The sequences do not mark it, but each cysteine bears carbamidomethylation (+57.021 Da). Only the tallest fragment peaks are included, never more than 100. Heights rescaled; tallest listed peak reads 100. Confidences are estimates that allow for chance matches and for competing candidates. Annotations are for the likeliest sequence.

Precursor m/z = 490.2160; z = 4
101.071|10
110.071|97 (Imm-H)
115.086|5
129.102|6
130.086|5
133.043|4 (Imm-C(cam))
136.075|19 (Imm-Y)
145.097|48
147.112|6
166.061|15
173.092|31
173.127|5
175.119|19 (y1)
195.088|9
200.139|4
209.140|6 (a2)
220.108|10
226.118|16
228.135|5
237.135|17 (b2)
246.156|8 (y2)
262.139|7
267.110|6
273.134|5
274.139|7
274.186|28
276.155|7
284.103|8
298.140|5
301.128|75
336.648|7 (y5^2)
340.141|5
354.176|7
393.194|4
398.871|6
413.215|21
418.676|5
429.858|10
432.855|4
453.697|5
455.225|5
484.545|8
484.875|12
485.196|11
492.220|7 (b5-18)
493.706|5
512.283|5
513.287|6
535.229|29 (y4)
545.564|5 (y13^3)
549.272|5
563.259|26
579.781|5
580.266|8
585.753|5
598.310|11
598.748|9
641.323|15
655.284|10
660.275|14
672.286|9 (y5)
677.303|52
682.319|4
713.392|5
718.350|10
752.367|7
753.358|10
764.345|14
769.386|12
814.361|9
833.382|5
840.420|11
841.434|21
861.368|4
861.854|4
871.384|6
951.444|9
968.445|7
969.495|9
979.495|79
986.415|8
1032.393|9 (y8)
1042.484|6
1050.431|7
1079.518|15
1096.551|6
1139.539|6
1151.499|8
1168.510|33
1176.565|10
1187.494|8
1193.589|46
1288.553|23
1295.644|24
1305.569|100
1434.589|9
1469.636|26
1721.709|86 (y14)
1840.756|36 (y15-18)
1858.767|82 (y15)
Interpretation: VHSGERPYACEHCEAR
P(correct): 0.99
Mods: only the fixed ones
Molecular formula: C79H120N28O27S2
Calculated mass: 1956.8319 Da
Precursor error: +1.5 ppm
Intensity explained: 27%
Backbone bonds with an ion: 8 of 15
Neutral mass: 1956.835 Da
Residues whose order the peaks leave open: G4-Y8, A9-E11, C13-E14

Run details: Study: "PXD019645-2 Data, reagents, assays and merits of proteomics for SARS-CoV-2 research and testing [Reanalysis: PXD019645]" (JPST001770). Digestion enzyme: trypsin. Mass spectrometer used: Orbitrap Fusion Lumos.